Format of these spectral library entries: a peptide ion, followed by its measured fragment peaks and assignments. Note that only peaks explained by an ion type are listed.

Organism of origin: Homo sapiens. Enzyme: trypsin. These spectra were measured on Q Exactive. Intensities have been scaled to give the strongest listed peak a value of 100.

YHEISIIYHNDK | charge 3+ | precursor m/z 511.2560
129.102 2 y1-H2O
130.086 2 y1-NH3
136.076 11 immonium Y
147.113 4 y1
173.129 3 internal IS-CO
201.123 4 internal IS
239.114 3 internal HE-CO
249.096 3 internal HE-H2O
252.109 4 internal HN
267.109 10 internal HE
273.135 5 a2
301.129 37 b2
338.655 5 y5^2+
359.156 5 y3-NH3
362.183 2 internal HEI-H2O
367.136 5 internal HND
376.182 24 y3
380.193 4 internal HEI
430.173 25 b3
456.900 5 y11^3+
513.242 45 y4
530.199 9 internal YHND
543.258 14 b4
612.279 43 b5-H2O
630.290 35 b5
658.292 11 y5-H2O
676.305 100 y5
725.361 42 b6-H2O
743.371 19 b6
789.388 63 y6
ID confidence: very high, 99%

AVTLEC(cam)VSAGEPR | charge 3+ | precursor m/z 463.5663
131.082 2 internal SA-CO
133.043 1 immonium C(cam)
143.118 9 a2
159.077 2 internal SA
171.113 4 b2
175.119 3 y1
187.144 7 internal TL-CO
201.123 3 internal VT
215.139 5 internal TL
243.134 2 internal LE
255.145 7 y2-NH3
272.172 27 y2
290.081 1 internal EC(cam)
344.181 2 internal TLE
367.232 2 b4-H2O
385.246 1 b4
401.213 2 y3
403.163 1 internal LEC(cam)
458.236 32 y4
529.273 40 y5
616.305 100 y6
715.373 15 y7
875.404 33 y8
1004.448 35 y9
ID confidence: very high, 99%